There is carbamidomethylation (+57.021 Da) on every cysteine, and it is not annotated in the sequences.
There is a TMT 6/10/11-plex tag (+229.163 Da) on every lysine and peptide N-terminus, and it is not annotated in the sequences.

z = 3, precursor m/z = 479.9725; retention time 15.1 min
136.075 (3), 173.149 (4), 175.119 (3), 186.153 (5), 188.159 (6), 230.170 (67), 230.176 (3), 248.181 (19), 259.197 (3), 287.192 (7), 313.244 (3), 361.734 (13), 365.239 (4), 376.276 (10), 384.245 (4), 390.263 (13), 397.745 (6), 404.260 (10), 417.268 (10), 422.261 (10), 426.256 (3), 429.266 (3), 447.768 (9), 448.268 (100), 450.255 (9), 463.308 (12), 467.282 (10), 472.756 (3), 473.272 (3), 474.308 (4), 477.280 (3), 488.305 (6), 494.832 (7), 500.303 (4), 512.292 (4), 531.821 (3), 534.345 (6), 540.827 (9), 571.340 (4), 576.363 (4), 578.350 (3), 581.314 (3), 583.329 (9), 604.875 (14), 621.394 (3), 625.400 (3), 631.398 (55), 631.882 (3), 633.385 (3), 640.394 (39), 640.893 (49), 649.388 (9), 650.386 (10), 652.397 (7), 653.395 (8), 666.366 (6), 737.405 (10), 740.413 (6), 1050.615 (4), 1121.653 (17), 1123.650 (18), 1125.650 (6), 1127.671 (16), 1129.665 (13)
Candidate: GYKPASK - firm
Calculated mass: 1436.8960 Da | Observed mass: 1436.896 Da
Assigned peaks: 136.075 = Imm-Y, 230.170 = tag ion, 259.197 = a1, 287.192 = b1, 376.276 = y1, 404.260 = b3++, 422.261 = a2, 450.255 = b2, 463.308 = y2, 488.305 = b5++, 494.832 = y5++, 531.821 = b6++, 534.345 = y3, 576.363 = y6++, 631.398 = y4

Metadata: Species of origin: Rattus norvegicus. Proteins were cut into peptides with trypsin. Instrument: Orbitrap Fusion, HCD.